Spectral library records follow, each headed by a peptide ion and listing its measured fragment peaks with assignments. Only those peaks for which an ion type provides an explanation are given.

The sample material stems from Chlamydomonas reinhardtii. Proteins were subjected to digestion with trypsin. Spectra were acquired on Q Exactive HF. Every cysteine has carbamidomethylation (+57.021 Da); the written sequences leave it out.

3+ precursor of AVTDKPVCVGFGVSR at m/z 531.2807
```text
> [120.0807, 7] = F immonium
> [143.1175, 6] = a2
> [171.1122, 4] = b2
> [175.1188, 8] = y1
> [258.1444, 3] = b5++
> [304.1635, 2] = int. VGF
> [418.2404, 9] = y4
> [444.2403, 2] = int. VTDK
> [539.2748, 7] = y10++
> [565.3067, 8] = y5
> [622.3306, 34] = y6
> [702.3516, 8] = y13-H2O++
> [721.3959, 11] = y7
> [881.4282, 33] = y8
> [980.4900, 10] = y9
> [1077.5421, 100] = y10
```
Conf.: secure